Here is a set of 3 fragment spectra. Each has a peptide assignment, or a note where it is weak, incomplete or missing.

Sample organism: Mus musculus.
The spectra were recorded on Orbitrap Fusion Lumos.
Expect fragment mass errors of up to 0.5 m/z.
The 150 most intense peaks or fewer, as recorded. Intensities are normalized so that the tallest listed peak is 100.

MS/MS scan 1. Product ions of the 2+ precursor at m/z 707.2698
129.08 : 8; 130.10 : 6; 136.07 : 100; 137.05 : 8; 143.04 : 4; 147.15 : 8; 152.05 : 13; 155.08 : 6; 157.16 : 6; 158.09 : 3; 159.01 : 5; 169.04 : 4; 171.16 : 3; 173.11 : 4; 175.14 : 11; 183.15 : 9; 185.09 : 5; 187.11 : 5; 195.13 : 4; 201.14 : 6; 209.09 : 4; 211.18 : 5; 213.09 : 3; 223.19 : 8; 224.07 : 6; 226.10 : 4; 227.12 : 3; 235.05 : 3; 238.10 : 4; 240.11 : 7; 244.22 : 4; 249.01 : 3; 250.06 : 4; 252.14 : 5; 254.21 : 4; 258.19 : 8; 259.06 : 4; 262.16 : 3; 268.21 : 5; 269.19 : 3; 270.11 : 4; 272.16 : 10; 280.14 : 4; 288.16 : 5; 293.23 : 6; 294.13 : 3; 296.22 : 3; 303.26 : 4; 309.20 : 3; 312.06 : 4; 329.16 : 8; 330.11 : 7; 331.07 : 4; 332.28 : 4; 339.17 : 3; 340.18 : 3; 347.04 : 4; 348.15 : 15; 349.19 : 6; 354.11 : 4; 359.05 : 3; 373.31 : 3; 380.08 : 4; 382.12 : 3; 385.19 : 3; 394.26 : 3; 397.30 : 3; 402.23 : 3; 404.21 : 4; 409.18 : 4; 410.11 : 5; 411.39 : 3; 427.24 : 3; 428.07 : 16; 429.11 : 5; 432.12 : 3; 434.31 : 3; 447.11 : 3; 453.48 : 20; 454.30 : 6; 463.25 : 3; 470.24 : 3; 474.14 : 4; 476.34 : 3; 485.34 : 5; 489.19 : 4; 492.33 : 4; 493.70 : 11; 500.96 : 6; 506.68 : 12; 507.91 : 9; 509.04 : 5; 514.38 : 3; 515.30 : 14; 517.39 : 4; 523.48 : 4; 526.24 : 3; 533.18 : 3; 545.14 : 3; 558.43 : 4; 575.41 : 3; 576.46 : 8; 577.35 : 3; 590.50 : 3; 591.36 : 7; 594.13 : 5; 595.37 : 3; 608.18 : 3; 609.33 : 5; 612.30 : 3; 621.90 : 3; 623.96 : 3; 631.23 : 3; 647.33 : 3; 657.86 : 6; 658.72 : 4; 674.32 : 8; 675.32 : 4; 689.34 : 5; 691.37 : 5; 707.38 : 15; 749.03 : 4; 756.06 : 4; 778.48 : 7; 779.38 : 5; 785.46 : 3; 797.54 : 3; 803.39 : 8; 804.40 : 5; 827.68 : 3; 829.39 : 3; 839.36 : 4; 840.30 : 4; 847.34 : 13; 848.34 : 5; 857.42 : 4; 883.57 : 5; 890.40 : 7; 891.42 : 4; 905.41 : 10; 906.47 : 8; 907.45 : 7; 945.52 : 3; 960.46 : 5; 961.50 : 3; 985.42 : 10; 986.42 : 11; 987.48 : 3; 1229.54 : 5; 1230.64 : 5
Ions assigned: none
Best candidate: no reliable match
Neutral mass: 1412.525 Da

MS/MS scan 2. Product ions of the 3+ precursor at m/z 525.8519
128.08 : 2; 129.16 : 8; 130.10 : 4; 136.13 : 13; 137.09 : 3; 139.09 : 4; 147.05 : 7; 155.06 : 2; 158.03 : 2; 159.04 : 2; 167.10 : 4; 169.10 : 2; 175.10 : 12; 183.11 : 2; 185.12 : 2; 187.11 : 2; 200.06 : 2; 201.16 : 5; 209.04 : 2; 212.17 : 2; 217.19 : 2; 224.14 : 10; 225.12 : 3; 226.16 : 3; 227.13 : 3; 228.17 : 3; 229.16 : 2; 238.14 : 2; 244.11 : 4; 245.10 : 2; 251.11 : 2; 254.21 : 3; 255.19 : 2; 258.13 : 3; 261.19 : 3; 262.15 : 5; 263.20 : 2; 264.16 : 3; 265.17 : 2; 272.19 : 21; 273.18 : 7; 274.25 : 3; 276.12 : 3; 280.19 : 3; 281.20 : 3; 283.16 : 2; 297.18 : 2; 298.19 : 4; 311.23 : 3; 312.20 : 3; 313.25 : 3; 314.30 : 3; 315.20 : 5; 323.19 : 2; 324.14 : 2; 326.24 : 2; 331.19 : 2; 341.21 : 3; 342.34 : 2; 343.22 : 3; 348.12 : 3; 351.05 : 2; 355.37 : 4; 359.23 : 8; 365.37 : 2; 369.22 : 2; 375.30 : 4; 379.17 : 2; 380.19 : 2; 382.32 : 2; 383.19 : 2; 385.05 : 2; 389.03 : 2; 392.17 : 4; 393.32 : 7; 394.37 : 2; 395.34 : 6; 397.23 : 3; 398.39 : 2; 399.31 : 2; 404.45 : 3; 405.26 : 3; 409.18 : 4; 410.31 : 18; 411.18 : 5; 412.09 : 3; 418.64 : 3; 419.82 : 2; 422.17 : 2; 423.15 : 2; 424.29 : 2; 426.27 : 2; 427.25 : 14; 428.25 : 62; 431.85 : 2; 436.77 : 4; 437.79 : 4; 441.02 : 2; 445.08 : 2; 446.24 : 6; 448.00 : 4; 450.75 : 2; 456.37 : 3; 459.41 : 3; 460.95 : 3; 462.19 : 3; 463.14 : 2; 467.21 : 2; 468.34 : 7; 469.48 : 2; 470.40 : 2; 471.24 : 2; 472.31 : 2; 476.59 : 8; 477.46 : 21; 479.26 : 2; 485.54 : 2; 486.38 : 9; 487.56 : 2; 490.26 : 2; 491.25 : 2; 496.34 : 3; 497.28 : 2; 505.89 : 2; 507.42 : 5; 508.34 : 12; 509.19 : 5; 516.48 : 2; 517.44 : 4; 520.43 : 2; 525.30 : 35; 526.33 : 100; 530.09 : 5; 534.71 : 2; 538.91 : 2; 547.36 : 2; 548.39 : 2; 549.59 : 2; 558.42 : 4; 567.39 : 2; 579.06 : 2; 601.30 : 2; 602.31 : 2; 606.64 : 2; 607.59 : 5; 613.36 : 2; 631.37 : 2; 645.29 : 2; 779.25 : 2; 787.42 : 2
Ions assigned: y1 +R = 175.10 | y2 +P = 272.19 | b4 = 409.18 | y4-H3PO4 = 428.25 | y11-H3PO4^2 = 607.59 | b3-H3PO4 = 224.14 | b5-H3PO4 = 410.31 | b5 or y4-H2O = 508.34 | b5-H3PO4 isotope = 411.18
Best candidate: S[Phospho]PGSVST[Phospho]HHSS[Phospho]PR
How sure: possible
Could also be: S[Phospho]PGSVST[Phospho]HHS[Phospho]SPR (unlikely); S[Phospho]PGSVS[Phospho]THHSS[Phospho]PR (unlikely); S[Phospho]PGSVS[Phospho]THHS[Phospho]SPR (unlikely)
The fragments leave the site open.
Neutral mass: 1574.534 Da

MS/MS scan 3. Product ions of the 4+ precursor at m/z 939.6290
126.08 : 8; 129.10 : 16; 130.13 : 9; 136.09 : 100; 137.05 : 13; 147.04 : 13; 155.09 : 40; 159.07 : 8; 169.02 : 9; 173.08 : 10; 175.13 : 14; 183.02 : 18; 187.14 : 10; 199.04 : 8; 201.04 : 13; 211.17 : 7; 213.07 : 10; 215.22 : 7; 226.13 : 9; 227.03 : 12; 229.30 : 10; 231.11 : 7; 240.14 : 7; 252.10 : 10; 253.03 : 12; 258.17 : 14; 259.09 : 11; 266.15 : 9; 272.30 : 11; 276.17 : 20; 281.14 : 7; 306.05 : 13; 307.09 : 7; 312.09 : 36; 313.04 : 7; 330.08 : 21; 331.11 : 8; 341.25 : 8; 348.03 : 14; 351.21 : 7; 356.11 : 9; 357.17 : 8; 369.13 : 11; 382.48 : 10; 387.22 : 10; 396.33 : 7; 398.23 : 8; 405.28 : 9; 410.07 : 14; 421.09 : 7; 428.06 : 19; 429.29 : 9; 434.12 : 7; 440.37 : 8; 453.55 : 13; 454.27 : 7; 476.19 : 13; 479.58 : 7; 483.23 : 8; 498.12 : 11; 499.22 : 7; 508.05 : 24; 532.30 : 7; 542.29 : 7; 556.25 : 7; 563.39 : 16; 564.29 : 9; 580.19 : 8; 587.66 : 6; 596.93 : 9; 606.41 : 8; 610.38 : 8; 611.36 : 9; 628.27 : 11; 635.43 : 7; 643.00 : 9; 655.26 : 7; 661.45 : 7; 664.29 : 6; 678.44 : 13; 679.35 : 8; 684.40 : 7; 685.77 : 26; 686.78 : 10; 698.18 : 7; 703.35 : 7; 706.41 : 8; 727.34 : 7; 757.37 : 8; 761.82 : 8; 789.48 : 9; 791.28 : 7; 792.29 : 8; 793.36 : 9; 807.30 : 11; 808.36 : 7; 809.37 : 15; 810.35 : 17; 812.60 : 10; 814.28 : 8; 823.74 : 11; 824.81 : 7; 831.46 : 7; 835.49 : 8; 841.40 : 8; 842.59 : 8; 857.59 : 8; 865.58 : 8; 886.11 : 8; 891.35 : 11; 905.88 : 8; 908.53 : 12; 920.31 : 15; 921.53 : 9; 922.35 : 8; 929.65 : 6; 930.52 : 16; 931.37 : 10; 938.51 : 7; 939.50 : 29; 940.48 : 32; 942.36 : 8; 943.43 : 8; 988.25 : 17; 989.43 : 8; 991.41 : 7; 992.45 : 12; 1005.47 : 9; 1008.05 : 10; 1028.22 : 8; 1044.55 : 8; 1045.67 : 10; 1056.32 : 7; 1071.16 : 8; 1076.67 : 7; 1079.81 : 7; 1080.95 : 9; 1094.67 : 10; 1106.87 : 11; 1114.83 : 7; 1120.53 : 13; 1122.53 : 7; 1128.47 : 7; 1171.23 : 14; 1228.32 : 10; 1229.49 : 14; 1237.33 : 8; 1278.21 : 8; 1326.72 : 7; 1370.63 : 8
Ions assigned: none
Best candidate: unassigned
Neutral mass: 3754.487 Da